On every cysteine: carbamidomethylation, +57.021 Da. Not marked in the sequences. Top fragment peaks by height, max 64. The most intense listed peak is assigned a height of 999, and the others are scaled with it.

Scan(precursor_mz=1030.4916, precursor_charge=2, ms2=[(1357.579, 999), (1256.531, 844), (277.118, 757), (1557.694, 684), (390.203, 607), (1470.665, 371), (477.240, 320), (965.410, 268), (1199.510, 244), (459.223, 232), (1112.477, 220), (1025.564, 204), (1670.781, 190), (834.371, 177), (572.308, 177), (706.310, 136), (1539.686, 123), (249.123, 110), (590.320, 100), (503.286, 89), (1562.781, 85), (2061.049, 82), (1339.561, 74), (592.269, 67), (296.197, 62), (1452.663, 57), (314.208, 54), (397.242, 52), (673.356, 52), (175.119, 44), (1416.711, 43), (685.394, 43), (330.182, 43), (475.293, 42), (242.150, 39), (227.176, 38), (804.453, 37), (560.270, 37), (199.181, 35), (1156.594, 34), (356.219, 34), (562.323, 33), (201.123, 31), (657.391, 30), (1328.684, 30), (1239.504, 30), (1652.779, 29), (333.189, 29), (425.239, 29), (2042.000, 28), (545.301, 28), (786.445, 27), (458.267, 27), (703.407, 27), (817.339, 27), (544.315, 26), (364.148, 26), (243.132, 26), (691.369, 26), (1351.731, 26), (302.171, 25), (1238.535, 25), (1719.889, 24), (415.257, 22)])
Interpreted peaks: 175.12 -> y1; 333.19 -> y3; 477.24 -> y5; 592.27 -> y6; 706.31 -> y7; 834.37 -> y8; 965.41 -> y9; 1112.48 -> y10; 1199.51 -> y11; 1256.53 -> y12; 1357.58 -> y13; 1470.67 -> y14; 1557.69 -> y15; 277.12 -> b2; 390.20 -> b3; 503.29 -> b4; 590.32 -> b5; 703.41 -> b6; 804.45 -> b7; 1670.78 -> b15; 817.34 -> y8-17; 1239.50 -> y12-17; 1339.56 -> y13-18; 1452.66 -> y14-18; 1539.69 -> y15-18; 572.31 -> b5-18; 685.39 -> b6-18; 786.45 -> b7-18; 249.12 -> a2; 475.29 -> a4; 562.32 -> a5; 199.18 -> int IL-28; 201.12 -> int LS; 227.18 -> int IL; 243.13 -> int EI; 296.20 -> int ILS-18; 302.17 -> int SLT; 314.21 -> int ILS; 356.22 -> int EIL; 415.26 -> int LSLT
Potential peptides:
- FEILSLTGSFMQNDSGGTR	0.99
Theoretical neutral mass: 2058.9681 Da
Explained intensity: 85%
Bond coverage: 16 of 18
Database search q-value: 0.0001
Neutral mass: 2058.969 Da
Residues the ladder does not order: F1-E2, G17-T18

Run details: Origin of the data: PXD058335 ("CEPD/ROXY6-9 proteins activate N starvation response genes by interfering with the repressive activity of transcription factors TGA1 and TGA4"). This one is from Arabidopsis thaliana. Peptides were generated by digestion with trypsin. The instrument was Q Exactive HF. Multiply charged fragments may be listed at their singly charged m/z, since the data were charge-deconvoluted.